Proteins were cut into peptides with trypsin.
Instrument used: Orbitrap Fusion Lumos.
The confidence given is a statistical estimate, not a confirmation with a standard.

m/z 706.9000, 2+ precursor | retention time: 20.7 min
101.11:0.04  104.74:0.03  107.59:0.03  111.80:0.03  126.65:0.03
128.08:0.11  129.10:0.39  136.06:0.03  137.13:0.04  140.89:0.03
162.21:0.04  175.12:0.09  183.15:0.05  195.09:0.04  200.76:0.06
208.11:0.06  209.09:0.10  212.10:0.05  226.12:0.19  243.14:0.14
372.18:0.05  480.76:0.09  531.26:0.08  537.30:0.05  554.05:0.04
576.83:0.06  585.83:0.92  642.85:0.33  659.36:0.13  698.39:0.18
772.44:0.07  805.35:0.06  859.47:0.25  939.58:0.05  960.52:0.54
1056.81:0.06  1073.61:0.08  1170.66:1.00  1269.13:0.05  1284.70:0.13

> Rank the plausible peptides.
KNPITSIKNQNR
Est. probability: 99%

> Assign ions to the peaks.
- y1+, 175.12
- y4+, 531.26
- y5+, 659.36
- y6+, 772.44
- y7+, 859.47
- y8+, 960.52
- y8++, 480.76
- y9+, 1073.61
- y9++, 537.30
- y10+, 1170.66
- y10++, 585.83
- y11+, 1284.70
- y11++, 642.85
- b2+, 243.14
- y10-H2O++, 576.83
- b2-NH3+, 226.12
- a1+, 101.11
- prec-NH3++, 698.39
- int. NP, 212.10

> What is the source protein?
Aminopeptidase (CTM62_00280, A0A2D3L420), residues 39 to 50; it is shared, with other genes numbering 5.

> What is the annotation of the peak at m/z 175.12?
m/z 175.12 is due to y1+, that is, the last residue (R), charge 1+.

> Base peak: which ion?
The peak at m/z 1170.66 is the ion y10+, which here means the last 10 residues (PITSIKNQNR), charge 1+.

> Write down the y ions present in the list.
y1, y4, y5, y6, y7, y8, y9, y10 and y11.